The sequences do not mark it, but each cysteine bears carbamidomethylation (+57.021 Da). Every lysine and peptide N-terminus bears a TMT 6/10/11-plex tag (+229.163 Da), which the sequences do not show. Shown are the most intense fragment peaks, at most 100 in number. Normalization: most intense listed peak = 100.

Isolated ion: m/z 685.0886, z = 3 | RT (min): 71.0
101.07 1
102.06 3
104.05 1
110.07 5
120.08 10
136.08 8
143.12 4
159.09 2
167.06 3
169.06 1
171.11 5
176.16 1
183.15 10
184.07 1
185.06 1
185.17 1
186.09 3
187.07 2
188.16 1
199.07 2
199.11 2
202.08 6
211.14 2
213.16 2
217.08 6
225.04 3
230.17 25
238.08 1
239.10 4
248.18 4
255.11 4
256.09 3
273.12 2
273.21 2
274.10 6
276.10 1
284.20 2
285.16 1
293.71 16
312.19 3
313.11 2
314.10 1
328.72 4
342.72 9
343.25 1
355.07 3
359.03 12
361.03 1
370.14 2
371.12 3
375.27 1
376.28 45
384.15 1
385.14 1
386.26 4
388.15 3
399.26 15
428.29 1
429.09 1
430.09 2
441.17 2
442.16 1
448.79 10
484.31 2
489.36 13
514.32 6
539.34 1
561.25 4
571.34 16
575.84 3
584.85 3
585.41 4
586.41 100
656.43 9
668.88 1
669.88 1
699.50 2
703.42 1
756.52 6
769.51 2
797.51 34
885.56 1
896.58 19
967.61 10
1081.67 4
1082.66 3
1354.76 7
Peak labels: 376.28 y1 +K; 489.36 y2 +I; 586.41 y3 +P; 293.71 y3^2; 699.50 y4 +I; 756.52 y5 +G; 885.56 y6 +E; 386.26 b2 +GV; 514.32 b3 +Q; 571.34 b4 +G; 797.51 b6 +II; 896.58 b7 +V; 967.61 b8 +A; 1081.67 b9 +N; 1354.76 b12 +SEG; 769.51 a6; 143.12 internal GI-CO; 169.06 internal EG-H2O; 171.11 internal GI; 183.15 internal IP-CO; 184.07 internal NS-H2O; 185.17 internal IV-CO; 186.09 internal QG; 187.07 internal EG; 199.07 internal SE-H2O; 202.08 internal NS; 211.14 internal IP; 213.16 internal IV; 217.08 internal SE; 255.11 internal ANS-H2O; 256.09 internal SEG-H2O; 273.12 internal ANS; 274.10 internal SEG; 284.20 internal GII; 285.16 internal VQG; 388.15 internal NSEG; 101.07 imm(Q); 102.06 imm(E); 230.17 cleaved tag
First choice: GVQGIIVANSEGIPIK
P(correct): 99%
Modified residues: only the fixed ones; Molecular formula: C87[13C]8H163N21[15N]2O26; Theoretical neutral mass: 2052.2349 Da; Error: +4.4 ppm; Matched intensity: 71%; Cleavages seen: 13 of 15; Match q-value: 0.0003; Protein match: Dynein light chain roadblock (DYNLRB1, A0A669DWM8); Position in protein: 15-30; Protein's organism: Oreochromis niloticus

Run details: Taxon: Oreochromis niloticus niloticus. Conditions of this sample: fraction: 5. Peptides were produced with trypsin as the protease. Instrument used: Q Exactive. Fragmentation used: HCD.